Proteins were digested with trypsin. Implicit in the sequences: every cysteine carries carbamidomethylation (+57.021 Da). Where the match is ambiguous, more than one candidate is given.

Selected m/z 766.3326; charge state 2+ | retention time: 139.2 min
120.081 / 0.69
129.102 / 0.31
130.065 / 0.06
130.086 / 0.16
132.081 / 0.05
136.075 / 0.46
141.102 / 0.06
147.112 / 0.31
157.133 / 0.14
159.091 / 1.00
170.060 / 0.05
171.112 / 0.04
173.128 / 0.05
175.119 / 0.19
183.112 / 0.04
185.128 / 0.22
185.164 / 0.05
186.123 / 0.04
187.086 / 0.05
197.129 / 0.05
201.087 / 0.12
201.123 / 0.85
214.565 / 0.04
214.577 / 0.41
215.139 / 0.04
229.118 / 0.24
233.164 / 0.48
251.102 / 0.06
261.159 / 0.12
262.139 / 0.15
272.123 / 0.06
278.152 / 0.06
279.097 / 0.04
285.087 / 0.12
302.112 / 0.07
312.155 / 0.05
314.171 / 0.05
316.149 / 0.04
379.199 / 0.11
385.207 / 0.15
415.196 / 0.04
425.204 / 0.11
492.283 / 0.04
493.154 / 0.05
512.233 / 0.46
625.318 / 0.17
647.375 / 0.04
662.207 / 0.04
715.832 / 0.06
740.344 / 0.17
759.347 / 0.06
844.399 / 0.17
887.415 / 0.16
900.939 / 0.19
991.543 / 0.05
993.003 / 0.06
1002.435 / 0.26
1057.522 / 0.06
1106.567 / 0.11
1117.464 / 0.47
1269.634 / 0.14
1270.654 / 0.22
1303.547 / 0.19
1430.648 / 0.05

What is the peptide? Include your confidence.
1) DLWDDFDISYDK (confidence 0.99)

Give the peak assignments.
immonium F (120.081); y1-H2O (129.102); y1-NH3 (130.086); immonium Y (136.075); y1 (147.112); immonium W (159.091); a2 (201.123); b2 (229.118); int SY (251.102); y2 (262.139); int YD (279.097); int WD (302.112); int DIS (316.149); b3 (415.196); y3 (425.204); int DDFD (493.154); y4 (512.233); y5 (625.318); y6 (740.344); y7 (887.415); y8 (1002.435); y9 (1117.464); y10 (1303.547)